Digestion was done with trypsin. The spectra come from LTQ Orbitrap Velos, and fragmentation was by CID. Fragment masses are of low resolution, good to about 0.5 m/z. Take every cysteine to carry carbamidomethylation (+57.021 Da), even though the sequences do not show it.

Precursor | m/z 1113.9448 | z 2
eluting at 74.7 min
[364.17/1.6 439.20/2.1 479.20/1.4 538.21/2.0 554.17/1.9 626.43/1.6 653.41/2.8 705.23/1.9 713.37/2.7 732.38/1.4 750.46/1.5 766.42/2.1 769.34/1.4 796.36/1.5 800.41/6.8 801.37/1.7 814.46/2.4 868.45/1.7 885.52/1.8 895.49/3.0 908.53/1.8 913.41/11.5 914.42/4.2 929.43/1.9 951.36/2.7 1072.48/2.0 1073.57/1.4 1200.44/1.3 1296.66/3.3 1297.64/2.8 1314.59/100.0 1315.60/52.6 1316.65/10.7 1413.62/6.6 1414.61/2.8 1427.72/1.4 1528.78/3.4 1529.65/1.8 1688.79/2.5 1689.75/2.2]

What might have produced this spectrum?
1. LFDYCDVPQCESSFDCGK	almost certain

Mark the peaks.
626.43	y5
713.37	y6
796.36	b6-H2O
800.41	y7
801.37	y7 isotope
814.46	b6
895.49	b7-H2O
913.41	b7
914.42	b7 isotope
929.43	y8
1296.66	y11-H2O
1314.59	y11
1315.60	y11 isotope
1413.62	y12
1414.61	y12 isotope
1427.72	b11
1528.78	y13
1529.65	y13 isotope
1688.79	y14
1689.75	y14 isotope